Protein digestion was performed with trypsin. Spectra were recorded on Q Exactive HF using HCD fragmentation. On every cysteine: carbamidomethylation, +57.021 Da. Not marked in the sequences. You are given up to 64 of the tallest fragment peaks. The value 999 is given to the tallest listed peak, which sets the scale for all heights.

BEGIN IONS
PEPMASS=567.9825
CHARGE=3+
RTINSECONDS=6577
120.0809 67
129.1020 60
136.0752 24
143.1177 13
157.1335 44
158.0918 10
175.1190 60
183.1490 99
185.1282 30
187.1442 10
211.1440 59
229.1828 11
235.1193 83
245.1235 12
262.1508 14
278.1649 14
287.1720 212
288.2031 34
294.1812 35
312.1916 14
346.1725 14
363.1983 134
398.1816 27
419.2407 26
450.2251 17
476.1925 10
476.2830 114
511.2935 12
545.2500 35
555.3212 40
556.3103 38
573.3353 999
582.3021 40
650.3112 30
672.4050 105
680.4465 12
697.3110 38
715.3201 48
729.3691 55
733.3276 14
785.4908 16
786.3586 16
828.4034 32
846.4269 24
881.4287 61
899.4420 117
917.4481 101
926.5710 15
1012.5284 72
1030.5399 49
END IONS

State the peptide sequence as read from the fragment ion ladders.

Taking the precursor at m/z 567.9825 with its charge of 3+, we get a neutral mass of 1700.926 Da.

Here is the y series, read from the C-terminus and starting from water plus a proton (19.018):
y1 175.1190: +156.1012 = R
y2 262.1508: +87.0318 = S
y3 363.1983: +101.0475 = T
y4 476.2830: +113.0847 = L/I
y5 573.3353: +97.0523 = P
y6 672.4050: +99.0697 = V
y7 785.4908: +113.0858 = L/I
Intact peptide (MH+) less the final y ion: 916.44 = an open gap

The b ladder begins at 1.007 (a proton) and is read from the N-terminus:
b2 185.1282: +184.1209 = a gap that fits A + L/I (order open)
b4 419.2407: +234.1125 = a gap that fits A + Y, or F + S, or H + P (order open)
b5 582.3021: +163.0614 = Y
b6 729.3691: +147.0670 = F
b8 917.4481: +188.0790 = a gap that fits G + M, or S + T (order open)
b9 1030.5399: +113.0918 = L/I

Sequence with mass gaps: [184.1209][234.1125]YF[188.0790]LVPLTSR. I and L are not distinguished.

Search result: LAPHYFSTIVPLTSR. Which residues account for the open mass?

- LA: calculated 184.121, observed 184.1209
- PH: calculated 234.112, observed 234.1125
- ST: calculated 188.080, observed 188.0790
The peptide's calculated mass is 1700.925 Da.

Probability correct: 99%
Identified fragments: Imm-F at 120.0809; Imm-Y at 136.0752; a2 at 157.1335; y1-NH3 at 158.0918; y1 at 175.1190; PL-CO internal at 183.1490; b2 at 185.1282; PL internal at 211.1440; PH internal at 235.1193; y2-NH3 at 245.1235; y2 at 262.1508; y5-H2O++ at 278.1649; y5++ at 287.1720; PLT-H2O internal at 294.1812; PLT internal at 312.1916; y3-NH3 at 346.1725; y3 at 363.1983; PHY internal at 398.1816; b4 at 419.2407; b8-H2O++ at 450.2251; y4 at 476.2830; PHYF internal at 545.2500; y5-H2O at 555.3212; y5-NH3 at 556.3103; y5 at 573.3353; b5 at 582.3021; y6 at 672.4050; b6 at 729.3691; PHYFST internal at 733.3276; y7 at 785.4908; b8-H2O at 899.4420; b8 at 917.4481; b9-H2O at 1012.5284; b9 at 1030.5399